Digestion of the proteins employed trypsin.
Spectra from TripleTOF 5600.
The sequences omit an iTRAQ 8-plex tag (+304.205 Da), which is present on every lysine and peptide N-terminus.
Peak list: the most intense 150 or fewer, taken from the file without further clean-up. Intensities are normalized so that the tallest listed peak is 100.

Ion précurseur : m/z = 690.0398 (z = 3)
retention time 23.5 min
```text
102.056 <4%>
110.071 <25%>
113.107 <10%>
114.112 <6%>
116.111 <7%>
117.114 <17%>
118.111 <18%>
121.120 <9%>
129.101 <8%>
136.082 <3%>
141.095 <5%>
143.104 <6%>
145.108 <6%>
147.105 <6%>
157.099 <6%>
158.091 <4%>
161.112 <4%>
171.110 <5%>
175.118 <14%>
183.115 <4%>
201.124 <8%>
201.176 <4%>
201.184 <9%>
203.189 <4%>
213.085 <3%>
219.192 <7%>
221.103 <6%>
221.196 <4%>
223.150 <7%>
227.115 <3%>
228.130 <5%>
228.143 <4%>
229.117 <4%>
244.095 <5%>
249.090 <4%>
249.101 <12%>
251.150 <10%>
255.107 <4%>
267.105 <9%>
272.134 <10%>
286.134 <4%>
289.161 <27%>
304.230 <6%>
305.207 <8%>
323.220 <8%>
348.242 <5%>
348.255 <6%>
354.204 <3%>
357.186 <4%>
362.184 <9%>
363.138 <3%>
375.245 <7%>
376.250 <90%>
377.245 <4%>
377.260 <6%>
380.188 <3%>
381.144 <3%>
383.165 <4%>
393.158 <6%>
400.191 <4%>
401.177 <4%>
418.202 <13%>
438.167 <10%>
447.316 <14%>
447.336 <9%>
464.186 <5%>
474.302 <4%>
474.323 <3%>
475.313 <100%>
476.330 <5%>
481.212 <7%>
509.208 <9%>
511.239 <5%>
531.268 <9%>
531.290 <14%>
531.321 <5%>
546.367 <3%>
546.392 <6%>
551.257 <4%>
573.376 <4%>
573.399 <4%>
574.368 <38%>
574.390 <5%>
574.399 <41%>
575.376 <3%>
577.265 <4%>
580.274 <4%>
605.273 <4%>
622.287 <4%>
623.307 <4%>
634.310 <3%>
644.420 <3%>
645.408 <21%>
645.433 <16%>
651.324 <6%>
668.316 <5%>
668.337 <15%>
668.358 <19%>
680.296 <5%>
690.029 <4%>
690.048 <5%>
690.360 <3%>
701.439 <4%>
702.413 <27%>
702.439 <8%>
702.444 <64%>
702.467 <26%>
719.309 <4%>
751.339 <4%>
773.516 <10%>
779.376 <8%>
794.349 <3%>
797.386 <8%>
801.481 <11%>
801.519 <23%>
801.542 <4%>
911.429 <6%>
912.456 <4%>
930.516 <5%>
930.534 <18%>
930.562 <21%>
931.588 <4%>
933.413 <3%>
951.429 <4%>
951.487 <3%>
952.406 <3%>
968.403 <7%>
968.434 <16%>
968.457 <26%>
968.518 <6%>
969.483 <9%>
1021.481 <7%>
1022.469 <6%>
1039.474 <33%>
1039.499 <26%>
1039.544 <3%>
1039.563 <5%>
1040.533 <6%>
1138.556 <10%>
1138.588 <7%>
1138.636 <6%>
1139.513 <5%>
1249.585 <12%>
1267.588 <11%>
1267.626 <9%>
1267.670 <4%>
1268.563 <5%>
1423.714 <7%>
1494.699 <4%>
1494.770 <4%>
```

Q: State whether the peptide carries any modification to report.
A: None.

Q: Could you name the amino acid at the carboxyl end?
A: R, that is, arginine.

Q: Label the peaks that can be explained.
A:
175.118: y1
289.161: y2
418.202: y3
531.290: y4
668.358: y5
797.386: y6
911.429: y7
968.457: y8
1039.499: y9
1138.556: y10
1267.588: y11
634.310: y11++
1423.714: y13
1494.699: y14
376.250: b1
475.313: b2
574.390: b3
645.433: b4
702.444: b5
801.519: b6
930.562: b7
158.091: y1-NH3
272.134: y2-NH3
400.191: y3-H2O
401.177: y3-NH3
651.324: y5-NH3
779.376: y6-H2O
951.429: y8-NH3
1021.481: y9-H2O
1022.469: y9-NH3
511.239: y9-H2O++
1249.585: y11-H2O
348.255: a1
447.316: a2
546.392: a3
773.516: a6
690.048: parent+++
129.101: int. GV-CO
157.099: int. GV
171.110: int. VA
201.124: int. VE-CO
228.130: int. VAG
229.117: int. VE
244.095: int. NE
249.101: int. EH-H2O
251.150: int. HL
267.105: int. EH
362.184: int. EHL-H2O
380.188: int. EHL
438.167: int. GNEH
102.056: imm E
110.071: imm H
113.107: reporter ion
114.112: reporter ion
116.111: reporter ion
117.114: reporter ion
118.111: reporter ion
121.120: reporter ion
377.260: b1 isotope

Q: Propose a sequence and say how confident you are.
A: AVVAGVEVAGNEHLENR [0.99]

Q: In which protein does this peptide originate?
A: Fucose isomerase (TEU_05720, A0A097QTQ1), residues 338 to 354.

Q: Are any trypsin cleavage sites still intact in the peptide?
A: Zero.

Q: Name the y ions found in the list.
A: y1, y2, y3, y4, y5, y6, y7, y8, y9, y10, y11, y13 and y14.